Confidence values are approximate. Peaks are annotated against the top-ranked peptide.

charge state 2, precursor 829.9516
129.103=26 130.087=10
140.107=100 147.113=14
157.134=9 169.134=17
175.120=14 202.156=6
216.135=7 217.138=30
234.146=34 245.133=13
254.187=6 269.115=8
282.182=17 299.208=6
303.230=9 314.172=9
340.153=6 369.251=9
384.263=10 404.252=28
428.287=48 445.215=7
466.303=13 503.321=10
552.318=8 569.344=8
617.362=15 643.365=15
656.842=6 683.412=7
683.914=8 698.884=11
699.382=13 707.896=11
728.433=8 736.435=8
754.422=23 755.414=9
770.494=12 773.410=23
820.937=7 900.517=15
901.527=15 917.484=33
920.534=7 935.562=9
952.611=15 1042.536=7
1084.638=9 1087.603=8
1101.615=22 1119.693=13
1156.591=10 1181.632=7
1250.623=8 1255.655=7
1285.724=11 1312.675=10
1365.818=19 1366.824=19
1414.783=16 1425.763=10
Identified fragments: {"147.11": "y1 +K", "234.15": "y2 +S", "404.25": "y4 +GL", "503.32": "y5 +V", "617.36": "y6 +N", "754.42": "y7 +H", "917.48": "y8 +Y", "1101.62": "y9 +K(prop)", "1285.72": "y10 +K(prop)", "643.37": "y10^2", "1414.78": "y11 +E", "707.90": "y11^2", "773.41": "y12^2 +M", "245.13": "b2 +IM", "1042.54": "b7", "1156.59": "b8 +N", "1255.66": "b9 +V", "1312.68": "b10 +G", "656.84": "b10^2", "1425.76": "b11 +L", "129.10": "y1-H2O", "130.09": "y1-NH3", "216.14": "y2-H2O", "698.88": "y11-H2O^2", "699.38": "y11-NH3^2", "217.14": "a2", "314.17": "internal EK(prop)", "369.25": "internal K(prop)K(prop)", "445.22": "internal MEK(prop)"}
Likeliest peptide: IMEK(prop)K(prop)YHNVGLSK, probability 0.90
Mods: propionylation on K4 and propionylation on K5; Matched intensity: 47%; Protein: Heterogeneous nuclear ribonucleoprotein D0 (HNRNPD, Q14103); Protein positions: 239-251; Organism: Homo sapiens; Stretches of unproven order: none

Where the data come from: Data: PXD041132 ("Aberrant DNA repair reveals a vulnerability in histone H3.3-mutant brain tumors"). Taxonomy: Homo sapiens. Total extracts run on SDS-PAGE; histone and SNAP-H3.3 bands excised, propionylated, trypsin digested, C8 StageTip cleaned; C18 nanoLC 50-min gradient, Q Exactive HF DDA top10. Conditions of this sample: strain: U2OS; material: cells (histone gel bands from total extract). Protease for the digest: trypsin. Acquired on Q Exactive HF with HCD.